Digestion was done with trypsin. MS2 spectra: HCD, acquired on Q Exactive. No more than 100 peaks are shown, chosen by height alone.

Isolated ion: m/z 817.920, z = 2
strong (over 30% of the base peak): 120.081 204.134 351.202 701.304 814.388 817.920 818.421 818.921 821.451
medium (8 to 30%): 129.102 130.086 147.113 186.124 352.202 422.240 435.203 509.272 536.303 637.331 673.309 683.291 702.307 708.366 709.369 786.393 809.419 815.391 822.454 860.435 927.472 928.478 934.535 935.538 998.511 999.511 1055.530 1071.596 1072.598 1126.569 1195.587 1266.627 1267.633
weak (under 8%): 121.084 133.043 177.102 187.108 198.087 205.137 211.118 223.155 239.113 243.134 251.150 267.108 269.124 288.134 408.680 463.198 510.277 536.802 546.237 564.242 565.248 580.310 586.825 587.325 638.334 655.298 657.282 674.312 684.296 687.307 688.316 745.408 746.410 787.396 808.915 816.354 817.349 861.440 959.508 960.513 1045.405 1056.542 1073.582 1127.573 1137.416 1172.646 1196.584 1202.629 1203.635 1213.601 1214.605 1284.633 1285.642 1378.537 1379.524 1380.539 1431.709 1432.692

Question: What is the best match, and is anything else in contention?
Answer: [-17.0265]-QFGFTHIIAGASAFGK (0.99)

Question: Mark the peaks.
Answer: parent++ iso1 at 818.42; parent++ at 817.92; y2 at 204.13; b6 at 701.30; y9 at 821.45; imm(F) at 120.08; y3 at 351.20; parent++ iso2 at 818.92; b7 at 814.39; y8 at 708.37; b8 at 927.47; y10 at 934.54; y1-H2O at 129.10; y7 at 637.33; b6 iso1 at 702.31; y1 at 147.11; y9 iso1 at 822.45; b7 iso1 at 815.39; b9 at 998.51; y11++ at 536.30; a6 at 673.31; y1-NH3 at 130.09; y11 at 1071.60; b8 iso1 at 928.48; a7 at 786.39; y5 at 509.27; y4 at 422.24; b6-H2O at 683.29; b11 at 1126.57; y8 iso1 at 709.37; y2-H2O at 186.12; b13-H2O at 1266.63; b10 at 1055.53; y10 iso1 at 935.54; y11 iso1 at 1072.60; y3 iso1 at 352.20; a4 at 435.20; b9 iso1 at 999.51; parent-H2O++ iso1 at 809.42; b12-H2O at 1195.59; b13-H2O iso1 at 1267.63; y11++ iso1 at 536.80; b5 at 564.24; a6 iso1 at 674.31; b11 iso1 at 1127.57; int(HI) at 251.15; int(TH) at 239.11; b12 at 1213.60; b12-H2O iso1 at 1196.58; b10 iso1 at 1056.54; parent-H2O++ at 808.92; y7 iso1 at 638.33; b14 at 1431.71; b13 at 1284.63; a7 iso1 at 787.40; int(HI-CO) at 223.16; b13 iso1 at 1285.64; int(TH-CO) at 211.12; y12++ at 586.83; b5-H2O at 546.24; y12++ iso1 at 587.33; y2 iso1 at 205.14; y12 at 1172.65; b12 iso1 at 1214.61; y5 iso1 at 510.28; b4 at 463.20; y2-NH3 at 187.11; b6-H2O iso1 at 684.30; y6 at 580.31; imm(F) iso1 at 121.08; b5 iso1 at 565.25; a3 at 288.13

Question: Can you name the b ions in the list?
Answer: b4, b5, b6, b7, b8, b9, b10, b11, b12, b13 and b14.